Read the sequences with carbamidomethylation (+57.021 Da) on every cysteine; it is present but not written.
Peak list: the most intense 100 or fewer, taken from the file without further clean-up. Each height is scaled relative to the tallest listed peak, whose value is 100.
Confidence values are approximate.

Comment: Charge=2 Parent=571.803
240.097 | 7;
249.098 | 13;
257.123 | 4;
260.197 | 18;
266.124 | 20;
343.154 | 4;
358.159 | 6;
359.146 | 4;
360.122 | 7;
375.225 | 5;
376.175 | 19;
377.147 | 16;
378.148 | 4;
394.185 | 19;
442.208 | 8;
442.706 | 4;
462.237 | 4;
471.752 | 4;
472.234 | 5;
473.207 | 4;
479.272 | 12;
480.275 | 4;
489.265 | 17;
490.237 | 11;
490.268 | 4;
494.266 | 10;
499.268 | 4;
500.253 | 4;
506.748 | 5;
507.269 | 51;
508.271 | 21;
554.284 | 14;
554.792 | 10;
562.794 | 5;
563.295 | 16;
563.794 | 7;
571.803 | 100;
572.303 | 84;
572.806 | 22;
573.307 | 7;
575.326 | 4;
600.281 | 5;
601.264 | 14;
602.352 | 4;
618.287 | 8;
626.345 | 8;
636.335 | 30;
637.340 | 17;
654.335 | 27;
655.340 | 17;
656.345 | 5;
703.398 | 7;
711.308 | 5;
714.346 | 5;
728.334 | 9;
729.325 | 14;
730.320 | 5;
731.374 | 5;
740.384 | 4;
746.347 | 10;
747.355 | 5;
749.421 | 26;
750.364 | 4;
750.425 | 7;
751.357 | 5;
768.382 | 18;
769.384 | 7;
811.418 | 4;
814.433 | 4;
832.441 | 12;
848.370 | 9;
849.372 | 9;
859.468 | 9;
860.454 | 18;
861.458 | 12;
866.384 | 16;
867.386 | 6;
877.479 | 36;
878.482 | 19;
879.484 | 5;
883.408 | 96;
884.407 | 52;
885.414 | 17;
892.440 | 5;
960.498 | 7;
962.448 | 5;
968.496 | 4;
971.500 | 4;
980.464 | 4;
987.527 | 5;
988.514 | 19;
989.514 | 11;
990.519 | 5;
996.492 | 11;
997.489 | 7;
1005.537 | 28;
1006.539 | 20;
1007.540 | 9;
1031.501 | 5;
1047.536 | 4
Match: HQQLFNDIK (confidence 99%)
Mods: none
Theoretical neutral mass: 1141.5880 Da
Share of listed intensity explained: 82%
Backbone bonds with an ion: 8 of 8
Peak labels: y2 +IK at 260.20, y3 +D at 375.23, y4 +N at 489.27, y5 +F at 636.34, y6 +L at 749.42, y7 +Q at 877.48, y8 +Q at 1005.54, b2 +HQ at 266.12, b3 +Q at 394.19, b4 +L at 507.27, b5 +F at 654.34, b6 +N at 768.38, b7 +D at 883.41, b7^2 at 442.21, b8 +I at 996.49, y4-NH3 at 472.23, y7-H2O at 859.47, y7-NH3 at 860.45, y8-H2O at 987.53, y8-NH3 at 988.51, y8-H2O^2 at 494.27, b2-NH3 at 249.10, b3-H2O at 376.18, b4-NH3 at 490.24, b6-H2O at 750.36, b6-NH3 at 751.36, b7-NH3 at 866.38, a4 at 479.27, a5 at 626.35, a6 at 740.38, a8 at 968.50, precursor-H2O^2 at 562.79, precursor-NH3^2 at 563.30, precursor^2 at 571.80, QQ internal at 257.12, FND internal at 377.15, FND internal isotope at 378.15, b7^2 isotope at 442.71, a4 isotope at 480.28, y4 isotope at 490.27, b4 isotope at 508.27, precursor-NH3^2 isotope at 563.79, precursor^2 isotope at 572.30, precursor^2 2nd isotope at 572.81, precursor^2 3rd isotope at 573.31, y5 isotope at 637.34, b5 isotope at 655.34, b5 2nd isotope at 656.35, y6 isotope at 750.43, b6 isotope at 769.38, y7-NH3 isotope at 861.46, b7-NH3 isotope at 867.39, y7 isotope at 878.48, y7 2nd isotope at 879.48, b7 isotope at 884.41, b7 2nd isotope at 885.41, y8-NH3 isotope at 989.51, y8-NH3 2nd isotope at 990.52, b8 isotope at 997.49, y8 isotope at 1006.54, y8 2nd isotope at 1007.54

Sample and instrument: Sample species: Adineta vaga. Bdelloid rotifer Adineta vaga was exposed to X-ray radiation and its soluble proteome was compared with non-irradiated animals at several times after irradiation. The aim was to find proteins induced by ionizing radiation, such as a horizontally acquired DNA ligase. The sample: material: whole animal soluble protein extract. The digestion used trypsin. Spectra from timsTOF Pro.